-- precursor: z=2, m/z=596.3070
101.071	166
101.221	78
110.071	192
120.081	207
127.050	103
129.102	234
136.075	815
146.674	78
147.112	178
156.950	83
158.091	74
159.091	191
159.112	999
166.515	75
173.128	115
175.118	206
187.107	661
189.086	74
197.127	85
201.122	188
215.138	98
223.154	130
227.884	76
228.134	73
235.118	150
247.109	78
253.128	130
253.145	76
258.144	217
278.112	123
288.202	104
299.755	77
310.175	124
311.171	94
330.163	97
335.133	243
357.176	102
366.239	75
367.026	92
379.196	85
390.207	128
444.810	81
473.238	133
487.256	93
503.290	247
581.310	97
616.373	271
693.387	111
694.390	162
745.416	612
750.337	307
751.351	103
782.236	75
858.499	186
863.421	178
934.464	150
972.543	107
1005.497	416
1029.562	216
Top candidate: SVAAIYNYYK 0.99
Mods: none; Error: +1.9 ppm; Share of listed intensity explained: 42%; Bonds covered: 7 of 9; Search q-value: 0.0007; Measured neutral mass: 1190.599 Da; Residues the ladder does not order: S1-V2, Y6-N7
What each peak is: {"129.102": "y1-H2O", "136.075": "imm. Y", "147.112": "y1", "159.112": "a2", "187.107": "b2", "258.144": "b3", "310.175": "y2", "311.171": "b4-H2O", "473.238": "y3", "750.337": "y5", "863.421": "y6", "934.464": "y7", "1005.497": "y8"}

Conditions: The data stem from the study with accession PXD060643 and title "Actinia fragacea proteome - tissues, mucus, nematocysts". Sample source (organism): Actinia fragacea. Sample conditions: extract: SDT buffer protein extract, trypsin digest. The proteins underwent trypsin digestion. The peptides were measured on Q Exactive HF.